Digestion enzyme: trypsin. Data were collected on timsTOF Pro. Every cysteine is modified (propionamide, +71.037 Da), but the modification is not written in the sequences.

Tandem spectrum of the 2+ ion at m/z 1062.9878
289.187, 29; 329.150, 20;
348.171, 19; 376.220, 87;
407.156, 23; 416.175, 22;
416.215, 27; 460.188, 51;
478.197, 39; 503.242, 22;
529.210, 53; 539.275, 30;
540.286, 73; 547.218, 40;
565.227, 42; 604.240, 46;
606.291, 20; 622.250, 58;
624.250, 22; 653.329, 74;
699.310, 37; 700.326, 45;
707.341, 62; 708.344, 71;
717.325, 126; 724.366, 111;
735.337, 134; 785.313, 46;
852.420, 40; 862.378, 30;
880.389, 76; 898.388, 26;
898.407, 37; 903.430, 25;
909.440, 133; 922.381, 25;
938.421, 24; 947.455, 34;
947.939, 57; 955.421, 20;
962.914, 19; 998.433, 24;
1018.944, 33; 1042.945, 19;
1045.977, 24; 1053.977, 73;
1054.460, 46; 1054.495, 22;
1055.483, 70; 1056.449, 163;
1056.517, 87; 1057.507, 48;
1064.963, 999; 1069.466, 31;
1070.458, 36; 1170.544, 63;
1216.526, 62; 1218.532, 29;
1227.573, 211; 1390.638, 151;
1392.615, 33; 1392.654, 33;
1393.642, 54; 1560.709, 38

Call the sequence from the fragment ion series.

The uncharged mass of the precursor at m/z 1062.9878 (2+) is 2123.961 Da.

y series (read from the C-terminus; start 19.018, water plus a proton):
y? 289.187: +270.169 = a stretch of undetermined residues
y? 376.220: +87.033 = S
y? 539.275: +163.055 = Y
y? 653.329: +114.054 = N
y? 724.366: +71.037 = A
y? 852.420: +128.054 = Q
y? 909.440: +57.020 = G
y? 1056.517: +147.077 = F
y? 1170.544: +114.027 = N
y? 1227.573: +57.029 = G
y? 1390.638: +163.065 = Y
Delta (MH+ - last y): 734.33 = a stretch of undetermined residues

b ions, from the N-terminus, starting at a proton (1.007):
b? 407.156: +406.149 = a stretch of undetermined residues
b? 478.197: +71.041 = A
b? 565.227: +87.030 = S
b? 622.250: +57.023 = G
b? 735.337: +113.087 = L/I
b? 898.407: +163.070 = Y
b? 955.421: +57.014 = G
b? 1069.466: +114.045 = N
b? 1216.526: +147.060 = F

That gives <406.149>ASGLYGNFGQANYS<270.169>; these steps do not settle the rest. Mass does not tell L from I, so L stands for either.

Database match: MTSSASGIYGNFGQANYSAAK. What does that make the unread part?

The gap of 406.149 is MTSS, calculated 406.152.
The gap of 270.169 is AAK, calculated 270.169.
The peptide's calculated mass is 2123.958 Da.

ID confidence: firm, 99%
Labelled peaks: y3 289.187; y4 376.220; y5 539.275; y6 653.329; y7 724.366; y8 852.420; y9 909.440; y10 1056.517; y11 1170.544; y12 1227.573; y13 1390.638; y18²⁺ 903.430; b4 407.156; b5 478.197; b6 565.227; b7 622.250; b8 735.337; b9 898.407; b10 955.421; b11 1069.466; b12 1216.526; y7-NH3 707.341; y19-NH3²⁺ 938.421; b5-H2O 460.188; b6-H2O 547.218; b7-H2O 604.240; b8-H2O 717.325; b9-H2O 880.389; precursor-H2O²⁺ 1053.977; precursor-NH3²⁺ 1054.460